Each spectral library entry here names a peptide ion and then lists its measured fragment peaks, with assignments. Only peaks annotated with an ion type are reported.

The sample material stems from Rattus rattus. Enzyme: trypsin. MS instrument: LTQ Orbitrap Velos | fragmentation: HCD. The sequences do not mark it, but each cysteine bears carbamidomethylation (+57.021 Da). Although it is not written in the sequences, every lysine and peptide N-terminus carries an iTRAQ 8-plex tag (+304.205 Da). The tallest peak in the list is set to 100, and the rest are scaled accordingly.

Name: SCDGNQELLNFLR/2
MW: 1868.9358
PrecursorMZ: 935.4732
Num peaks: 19
101.071 15 Imm-Q
112.087 13 Imm-R-17
133.043 13 Imm-C(cam)
158.092 37 y1-17
175.119 100 y1
271.176 24 y2-17
287.098 11 int DGN
288.203 14 y2
300.130 12 int GNQ
333.086 10 int CDG
341.219 11 int LLN
371.193 10 int QEL
372.153 12 int NQE
375.203 16 int LNF
392.241 21 b1
532.287 14 y4-17
549.315 10 y4
667.296 16 b3
724.319 9 b4
ID confidence: 99%